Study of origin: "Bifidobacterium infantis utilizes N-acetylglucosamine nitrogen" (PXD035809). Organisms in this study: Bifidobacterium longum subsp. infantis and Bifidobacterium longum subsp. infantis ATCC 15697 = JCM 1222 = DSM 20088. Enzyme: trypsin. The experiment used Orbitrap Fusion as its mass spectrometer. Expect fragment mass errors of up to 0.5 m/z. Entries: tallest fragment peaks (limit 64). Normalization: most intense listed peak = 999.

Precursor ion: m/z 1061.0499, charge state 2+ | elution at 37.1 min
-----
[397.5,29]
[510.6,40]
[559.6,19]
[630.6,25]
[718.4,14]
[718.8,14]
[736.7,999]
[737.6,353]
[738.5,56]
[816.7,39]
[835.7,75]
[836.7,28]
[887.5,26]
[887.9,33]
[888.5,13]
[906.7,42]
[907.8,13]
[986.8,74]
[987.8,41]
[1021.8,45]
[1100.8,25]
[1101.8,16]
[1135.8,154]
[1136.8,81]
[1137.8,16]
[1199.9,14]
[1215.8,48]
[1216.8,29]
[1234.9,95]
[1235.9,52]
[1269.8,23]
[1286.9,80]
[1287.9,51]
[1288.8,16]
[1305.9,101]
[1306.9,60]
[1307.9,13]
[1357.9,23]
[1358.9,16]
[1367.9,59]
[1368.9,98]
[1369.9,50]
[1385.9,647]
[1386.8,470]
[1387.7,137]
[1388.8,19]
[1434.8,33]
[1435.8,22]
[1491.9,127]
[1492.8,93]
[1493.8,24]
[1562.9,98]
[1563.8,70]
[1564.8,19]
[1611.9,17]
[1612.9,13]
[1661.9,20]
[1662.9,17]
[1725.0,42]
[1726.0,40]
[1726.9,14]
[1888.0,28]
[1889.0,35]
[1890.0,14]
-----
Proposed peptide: IGFAAVAGEAVNDAVPELYSK
Estimated confidence: 99%
PTMs: none
Chemical formula: C96H149N23O31
Monoisotopic mass: 2120.0790 Da
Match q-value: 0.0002
Organism: Bifidobacterium longum
Order not fixed by the main ion series: I1-V6, P16-E17, Y19-K21
Interpreted peaks: 397.5 -> y3; 510.6 -> y4; 559.6 -> b6; 630.6 -> b7; 736.7 -> y6; 737.6 -> y6+i; 816.7 -> b9; 835.7 -> y7; 836.7 -> y7+i; 887.9 -> b10; 906.7 -> y8; 907.8 -> y8+i; 986.8 -> b11; 987.8 -> b11+i; 1021.8 -> y9; 1100.8 -> b12; 1101.8 -> b12+i; 1135.8 -> y10; 1136.8 -> y10+i; 1215.8 -> b13; 1234.9 -> y11; 1235.9 -> y11+i; 1269.8 -> b14-NH3; 1286.9 -> b14; 1305.9 -> y12; 1306.9 -> y12+i; 1357.9 -> a15; 1367.9 -> b15-H2O; 1368.9 -> b15-NH3; 1369.9 -> b15-NH3+i; 1385.9 -> b15; 1386.8 -> b15+i; 1434.8 -> y13; 1435.8 -> y13+i; 1491.9 -> y14; 1492.8 -> y14+i; 1562.9 -> y15; 1563.8 -> y15+i